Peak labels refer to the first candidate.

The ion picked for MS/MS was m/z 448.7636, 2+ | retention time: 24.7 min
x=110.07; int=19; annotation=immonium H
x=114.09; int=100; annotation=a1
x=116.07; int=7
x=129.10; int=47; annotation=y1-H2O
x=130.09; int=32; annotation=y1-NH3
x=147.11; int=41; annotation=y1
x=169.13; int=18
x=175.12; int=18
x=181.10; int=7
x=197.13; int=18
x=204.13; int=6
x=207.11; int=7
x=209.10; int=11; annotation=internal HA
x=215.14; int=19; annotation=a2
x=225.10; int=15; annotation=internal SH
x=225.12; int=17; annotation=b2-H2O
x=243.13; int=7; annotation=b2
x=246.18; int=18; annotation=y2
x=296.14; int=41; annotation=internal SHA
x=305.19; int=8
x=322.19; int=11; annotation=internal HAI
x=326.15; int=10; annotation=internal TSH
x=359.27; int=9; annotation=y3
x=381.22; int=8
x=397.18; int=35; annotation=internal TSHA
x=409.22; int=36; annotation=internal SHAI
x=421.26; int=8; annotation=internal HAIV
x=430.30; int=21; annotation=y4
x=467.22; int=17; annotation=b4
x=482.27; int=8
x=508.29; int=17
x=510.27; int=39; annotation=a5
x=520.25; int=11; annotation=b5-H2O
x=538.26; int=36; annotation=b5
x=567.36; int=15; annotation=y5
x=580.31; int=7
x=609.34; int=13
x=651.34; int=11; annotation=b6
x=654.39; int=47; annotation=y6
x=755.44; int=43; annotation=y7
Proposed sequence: [+42.0106]-VTSHAIVK
Certainty: secure, 99%
Mods: acetylation on the N-terminus
Molecular formula: C40H69N11O12
Monoisotopic mass: 895.5127 Da
Mass error: -0.1 ppm
Protein: Neurofilament medium polypeptide (NEFM, P07197)
Species: Homo sapiens
Observed mass: 895.513 Da
Stretches of unproven order: none

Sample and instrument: Species: Homo sapiens. Conditions of this sample: clinical group: histologically normal; time: adult; material: spinal cord; extract: SDS-PAGE gel protein fractionation; method: gel fractionation, LTQ Orbitrap Elite; fraction: 06. Peptides were produced with trypsin as the protease. Fragmentation technique: HCD.